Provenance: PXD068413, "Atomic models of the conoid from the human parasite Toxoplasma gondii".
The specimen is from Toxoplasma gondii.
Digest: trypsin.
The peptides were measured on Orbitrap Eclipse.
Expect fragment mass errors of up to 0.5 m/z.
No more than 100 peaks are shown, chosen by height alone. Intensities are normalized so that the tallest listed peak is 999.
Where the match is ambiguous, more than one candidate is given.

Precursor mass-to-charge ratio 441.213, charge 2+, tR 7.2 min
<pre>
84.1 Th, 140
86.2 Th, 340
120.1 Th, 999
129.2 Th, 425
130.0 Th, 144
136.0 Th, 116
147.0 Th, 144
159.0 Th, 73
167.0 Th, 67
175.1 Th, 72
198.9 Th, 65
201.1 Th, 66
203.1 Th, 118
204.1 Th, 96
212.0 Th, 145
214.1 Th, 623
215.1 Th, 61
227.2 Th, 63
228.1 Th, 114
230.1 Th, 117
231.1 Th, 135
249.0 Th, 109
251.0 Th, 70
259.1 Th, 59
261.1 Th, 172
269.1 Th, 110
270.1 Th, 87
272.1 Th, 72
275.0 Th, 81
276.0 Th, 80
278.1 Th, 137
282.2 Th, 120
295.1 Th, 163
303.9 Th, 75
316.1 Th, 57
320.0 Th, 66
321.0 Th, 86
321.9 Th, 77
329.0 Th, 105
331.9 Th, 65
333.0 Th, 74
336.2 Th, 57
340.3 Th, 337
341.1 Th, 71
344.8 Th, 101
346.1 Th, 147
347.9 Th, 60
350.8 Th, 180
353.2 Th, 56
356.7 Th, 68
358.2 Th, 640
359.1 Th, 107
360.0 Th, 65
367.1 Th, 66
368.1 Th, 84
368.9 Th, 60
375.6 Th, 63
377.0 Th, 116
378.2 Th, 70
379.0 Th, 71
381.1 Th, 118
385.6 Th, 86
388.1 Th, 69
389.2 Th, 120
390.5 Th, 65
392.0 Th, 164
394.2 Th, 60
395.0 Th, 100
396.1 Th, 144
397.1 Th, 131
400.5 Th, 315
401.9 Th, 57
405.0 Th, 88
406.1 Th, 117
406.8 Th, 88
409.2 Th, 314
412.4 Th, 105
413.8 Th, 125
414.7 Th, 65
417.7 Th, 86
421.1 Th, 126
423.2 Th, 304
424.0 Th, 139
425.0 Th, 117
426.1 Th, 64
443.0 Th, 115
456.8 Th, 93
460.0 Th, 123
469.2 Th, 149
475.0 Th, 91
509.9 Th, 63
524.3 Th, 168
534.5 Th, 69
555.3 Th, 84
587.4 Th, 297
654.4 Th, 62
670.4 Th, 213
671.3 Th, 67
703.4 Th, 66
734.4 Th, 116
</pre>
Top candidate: FM[Oxidation]TQPNK (prob. 0.99)
Modifications: oxidation on M2
Chemical formula: C38H60N10O12S
Theoretical neutral mass: 880.4113 Da
Matched intensity: 21%
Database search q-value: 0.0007
From protein: Radical SAM domain-containing protein (TGME49_209790, S8GUM4)
Species: Toxoplasma gondii
Observed mass: 880.411 Da
Explained peaks: y1-H2O at 129.2; y1 at 147.0; y2 at 261.1; b2 at 295.1; y3-H2O at 340.3; y3 at 358.2; y3 13C at 359.1; a3 or y6^2 at 368.1; b3 at 396.1; b4 at 524.3; y5 at 587.4; y6 at 734.4